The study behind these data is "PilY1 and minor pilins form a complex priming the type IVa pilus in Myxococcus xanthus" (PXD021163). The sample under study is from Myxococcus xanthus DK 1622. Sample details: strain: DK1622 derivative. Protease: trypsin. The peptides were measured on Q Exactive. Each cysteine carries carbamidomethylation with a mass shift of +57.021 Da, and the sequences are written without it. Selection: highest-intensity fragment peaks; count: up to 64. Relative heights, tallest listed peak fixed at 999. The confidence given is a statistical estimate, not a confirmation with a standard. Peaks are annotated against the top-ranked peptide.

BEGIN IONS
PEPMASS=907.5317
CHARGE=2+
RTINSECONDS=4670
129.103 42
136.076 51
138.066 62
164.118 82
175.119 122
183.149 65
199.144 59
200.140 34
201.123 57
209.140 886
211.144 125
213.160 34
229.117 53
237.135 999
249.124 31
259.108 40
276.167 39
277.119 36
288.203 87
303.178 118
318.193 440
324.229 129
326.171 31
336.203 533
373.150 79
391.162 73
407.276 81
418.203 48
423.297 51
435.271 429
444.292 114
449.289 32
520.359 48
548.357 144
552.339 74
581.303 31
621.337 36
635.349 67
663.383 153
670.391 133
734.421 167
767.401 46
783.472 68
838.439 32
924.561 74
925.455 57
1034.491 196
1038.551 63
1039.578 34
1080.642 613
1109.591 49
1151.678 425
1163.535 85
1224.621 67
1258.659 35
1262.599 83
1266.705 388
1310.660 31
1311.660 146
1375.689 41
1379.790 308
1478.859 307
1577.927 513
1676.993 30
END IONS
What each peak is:
y1	175.119
int LP-CO	183.149
int VV	199.144
int TV	201.123
a2	209.140
int LP	211.144
int VI	213.160
int ID	229.117
b2	237.135
y2	288.203
b3-H2O	318.193
b3	336.203
a4	407.276
b4	435.271
y4	444.292
a5	520.359
b5	548.357
b6	663.383
y6	670.391
b7	734.421
y7	783.472
y10	1080.642
y11	1151.678
y12	1266.705
y13	1379.790
y14	1478.859
y15	1577.927
y16	1676.993
First choice: HVVVIDAPTVLPEGVLR - 99%
Elemental formula: C83H140N22O23; Precursor error: +1.5 ppm; Bonds covered: 12 of 16; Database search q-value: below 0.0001; Species: Myxococcus xanthus; Observed mass: 1813.049 Da; Order not fixed by the main ion series: P8-V10, P12-E13, G14-V15